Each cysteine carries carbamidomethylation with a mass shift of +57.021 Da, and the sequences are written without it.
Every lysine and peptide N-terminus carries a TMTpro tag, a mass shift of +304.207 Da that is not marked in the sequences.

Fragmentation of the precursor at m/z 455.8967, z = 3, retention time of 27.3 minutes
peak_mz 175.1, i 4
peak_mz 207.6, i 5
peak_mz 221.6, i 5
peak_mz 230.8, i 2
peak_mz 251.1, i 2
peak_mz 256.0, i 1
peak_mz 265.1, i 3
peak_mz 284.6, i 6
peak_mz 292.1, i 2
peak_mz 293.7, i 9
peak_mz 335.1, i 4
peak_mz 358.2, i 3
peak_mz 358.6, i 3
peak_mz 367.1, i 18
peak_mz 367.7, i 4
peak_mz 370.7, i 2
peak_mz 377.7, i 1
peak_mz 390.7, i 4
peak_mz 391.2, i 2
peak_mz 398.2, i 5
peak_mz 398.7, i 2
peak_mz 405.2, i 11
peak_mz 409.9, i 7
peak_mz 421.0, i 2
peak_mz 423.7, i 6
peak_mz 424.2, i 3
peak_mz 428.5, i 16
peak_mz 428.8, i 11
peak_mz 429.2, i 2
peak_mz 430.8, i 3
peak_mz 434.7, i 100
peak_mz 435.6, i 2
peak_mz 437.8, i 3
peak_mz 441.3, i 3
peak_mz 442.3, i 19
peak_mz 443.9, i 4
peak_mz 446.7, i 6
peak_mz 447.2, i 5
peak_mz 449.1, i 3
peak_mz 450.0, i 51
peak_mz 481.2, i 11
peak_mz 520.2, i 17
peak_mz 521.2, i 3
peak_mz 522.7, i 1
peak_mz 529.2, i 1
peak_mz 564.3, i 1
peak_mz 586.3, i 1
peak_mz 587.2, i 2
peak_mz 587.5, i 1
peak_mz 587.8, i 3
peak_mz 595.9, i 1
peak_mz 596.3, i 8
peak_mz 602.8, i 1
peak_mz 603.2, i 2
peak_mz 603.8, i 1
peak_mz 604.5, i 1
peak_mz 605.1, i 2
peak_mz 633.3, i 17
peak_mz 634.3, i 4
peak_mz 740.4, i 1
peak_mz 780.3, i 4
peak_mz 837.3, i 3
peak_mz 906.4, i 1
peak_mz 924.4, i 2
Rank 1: HSGM(+15.99)IDTER - 99%
Formula: C49[13C]7H93N15[15N]2O20S | Monoisotopic mass: 1364.6679 Da | Precursor mass error: +0.3 ppm | Intensity explained: 45% | Backbone bonds with an ion: 7 of 8 | Observed mass: 1364.668 Da
What each peak is:
peak_mz 175.1, i 4, assignment y1
peak_mz 207.6, i 5, assignment ?
peak_mz 221.6, i 5, assignment b1(2+)
peak_mz 230.8, i 2, assignment ?
peak_mz 251.1, i 2, assignment ?
peak_mz 256.0, i 1, assignment ?
peak_mz 265.1, i 3, assignment b2(2+)
peak_mz 284.6, i 6, assignment ?
peak_mz 292.1, i 2, assignment ?
peak_mz 293.7, i 9, assignment b3(2+)
peak_mz 335.1, i 4, assignment ?
peak_mz 358.2, i 3, assignment ?
peak_mz 358.6, i 3, assignment ?
peak_mz 367.1, i 18, assignment b4(2+)
peak_mz 367.7, i 4, assignment ?
peak_mz 370.7, i 2, assignment ?
peak_mz 377.7, i 1, assignment ?
peak_mz 390.7, i 4, assignment y6(2+)
peak_mz 391.2, i 2, assignment ?
peak_mz 398.2, i 5, assignment ?
peak_mz 398.7, i 2, assignment ?
peak_mz 405.2, i 11, assignment y3
peak_mz 409.9, i 7, assignment ?
peak_mz 421.0, i 2, assignment ?
peak_mz 423.7, i 6, assignment b5(2+)
peak_mz 424.2, i 3, assignment ?
peak_mz 428.5, i 16, assignment ?
peak_mz 428.8, i 11, assignment ?
peak_mz 429.2, i 2, assignment ?
peak_mz 430.8, i 3, assignment ?
peak_mz 434.7, i 100, assignment ?
peak_mz 435.6, i 2, assignment ?
peak_mz 437.8, i 3, assignment ?
peak_mz 441.3, i 3, assignment ?
peak_mz 442.3, i 19, assignment b1
peak_mz 443.9, i 4, assignment ?
peak_mz 446.7, i 6, assignment ?
peak_mz 447.2, i 5, assignment ?
peak_mz 449.1, i 3, assignment ?
peak_mz 450.0, i 51, assignment parent-18(3+)
peak_mz 481.2, i 11, assignment b6(2+)
peak_mz 520.2, i 17, assignment y4
peak_mz 521.2, i 3, assignment y4+i
peak_mz 522.7, i 1, assignment ?
peak_mz 529.2, i 1, assignment ?
peak_mz 564.3, i 1, assignment ?
peak_mz 586.3, i 1, assignment ?
peak_mz 587.2, i 2, assignment ?
peak_mz 587.5, i 1, assignment ?
peak_mz 587.8, i 3, assignment ?
peak_mz 595.9, i 1, assignment ?
peak_mz 596.3, i 8, assignment b8(2+)
peak_mz 602.8, i 1, assignment ?
peak_mz 603.2, i 2, assignment ?
peak_mz 603.8, i 1, assignment ?
peak_mz 604.5, i 1, assignment ?
peak_mz 605.1, i 2, assignment ?
peak_mz 633.3, i 17, assignment y5
peak_mz 634.3, i 4, assignment y5+i
peak_mz 740.4, i 1, assignment ?
peak_mz 780.3, i 4, assignment y6
peak_mz 837.3, i 3, assignment y7
peak_mz 906.4, i 1, assignment ?
peak_mz 924.4, i 2, assignment y8

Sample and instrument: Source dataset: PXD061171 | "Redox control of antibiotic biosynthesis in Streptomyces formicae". This sample is of Streptomyces formicae origin. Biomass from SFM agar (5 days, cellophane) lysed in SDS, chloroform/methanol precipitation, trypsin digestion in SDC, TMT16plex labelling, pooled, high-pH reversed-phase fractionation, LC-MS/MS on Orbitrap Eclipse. Recorded for this sample: material: whole-cell biomass; medium: SFM agar; time: 5 days growth. Digestion protease: trypsin. Instrument = Orbitrap Eclipse; fragmentation = CID. Low-resolution MS/MS; allow 0.5 m/z on fragment masses.